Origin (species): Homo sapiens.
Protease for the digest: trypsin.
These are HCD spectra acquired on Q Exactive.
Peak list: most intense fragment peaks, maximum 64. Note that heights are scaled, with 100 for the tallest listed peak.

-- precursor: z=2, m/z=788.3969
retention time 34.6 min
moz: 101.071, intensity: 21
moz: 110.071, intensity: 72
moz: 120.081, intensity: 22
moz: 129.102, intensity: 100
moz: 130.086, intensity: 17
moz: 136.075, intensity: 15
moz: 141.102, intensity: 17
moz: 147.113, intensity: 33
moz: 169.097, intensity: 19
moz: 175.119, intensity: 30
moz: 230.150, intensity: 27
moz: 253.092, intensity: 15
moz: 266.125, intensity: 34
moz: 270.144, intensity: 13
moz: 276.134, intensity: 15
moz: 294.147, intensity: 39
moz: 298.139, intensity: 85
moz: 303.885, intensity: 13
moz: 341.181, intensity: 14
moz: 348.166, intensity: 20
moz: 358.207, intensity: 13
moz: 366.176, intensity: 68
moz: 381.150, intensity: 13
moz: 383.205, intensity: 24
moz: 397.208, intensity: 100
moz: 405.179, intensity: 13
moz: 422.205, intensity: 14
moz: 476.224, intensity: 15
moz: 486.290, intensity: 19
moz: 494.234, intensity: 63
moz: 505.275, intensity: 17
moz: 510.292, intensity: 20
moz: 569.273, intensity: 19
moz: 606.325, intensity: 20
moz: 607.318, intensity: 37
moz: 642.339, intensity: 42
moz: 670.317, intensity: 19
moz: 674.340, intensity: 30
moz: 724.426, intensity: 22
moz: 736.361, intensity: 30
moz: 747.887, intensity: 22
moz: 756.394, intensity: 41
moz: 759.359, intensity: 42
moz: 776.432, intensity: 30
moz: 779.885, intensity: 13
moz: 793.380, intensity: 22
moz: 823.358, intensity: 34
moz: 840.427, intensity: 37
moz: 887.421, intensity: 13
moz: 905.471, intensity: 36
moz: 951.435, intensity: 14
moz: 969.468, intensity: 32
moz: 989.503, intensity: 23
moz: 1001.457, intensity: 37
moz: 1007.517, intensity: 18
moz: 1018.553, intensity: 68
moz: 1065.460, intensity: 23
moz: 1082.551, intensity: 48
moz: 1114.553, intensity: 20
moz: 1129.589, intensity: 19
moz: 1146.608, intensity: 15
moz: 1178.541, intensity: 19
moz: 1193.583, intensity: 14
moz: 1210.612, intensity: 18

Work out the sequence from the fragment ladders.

A neutral mass of 1574.779 Da follows from the precursor at m/z 788.3969 with charge 2+.

The y series is read from the C-terminus and starts from water plus a proton (19.018):
y1 147.113: +128.095 = K
y2 294.147: +147.034 = M(+15.99)
y3 422.205: +128.058 = Q
y4 569.273: +147.068 = F
y5 670.317: +101.044 = T
y7 840.427: +170.110 = a gap that fits A + V, or G + L/I (order open)
y8 969.468: +129.041 = E
y9 1082.551: +113.083 = L/I
y10 1210.612: +128.061 = Q
Step from the final y ion to the whole peptide (MH+): 365.17 = a stretch that the mass alone does not identify

b series, read from the N-terminus, starting from a proton (1.007):
b 366.176: +365.169 = a stretch that the mass alone does not identify
b 494.234: +128.058 = Q
b 607.318: +113.084 = L/I
b 736.361: +129.043 = E
b 793.380: +57.019 = G
b 1007.517: +214.137 = a gap that fits L/I + T (order open)

Given the precursor mass, the b ion at 793.380 and the y ion at 670.317 break bonds that are 113.10 apart: L/I

These singly charged ions give only part of the sequence: <365.169>QLEGLTFQM(+15.99)K. Mass does not tell L from I, so L stands for either.

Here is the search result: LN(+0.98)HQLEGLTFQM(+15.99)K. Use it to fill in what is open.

The gap of 365.169 is LN(+0.98)H, calculated 365.170.
Calculated mass 1574.776 Da; observed 1574.779 Da.

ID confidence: 0.98
Fragment ions:
mz,ion
129.10,y1-H2O+
110.07,Imm-H
366.18,b3+
1018.55,y9-CH4SO+
494.23,b4+
1082.55,y9+
642.34,y11-CH4SO++
756.39,precursor-CH4SO++
294.15,y2+
840.43,y7+
607.32,b5+
905.47,y8-CH4SO+
266.13,int HQ
147.11,y1+
969.47,y8+
674.34,y11++
776.43,y7-CH4SO+
736.36,b6+
230.15,y2-CH4SO+
383.21,y6-H2O++
989.50,b9-H2O+
120.08,Imm-F
793.38,b7+
101.07,Imm-Q
348.17,b3-H2O+
606.33,y5-CH4SO+
670.32,y5+
569.27,y4+
1210.61,y10+
1007.52,b9+
130.09,y1-NH3+
505.28,y4-CH4SO+
1146.61,y10-CH4SO+
476.22,b4-H2O+
276.13,y2-H2O+
253.09,int N(+0.98)H
1193.58,y10-NH3+
422.21,y3+
779.89,precursor-NH3++
381.15,int N(+0.98)HQ
358.21,y3-CH4SO+
405.18,y3-NH3+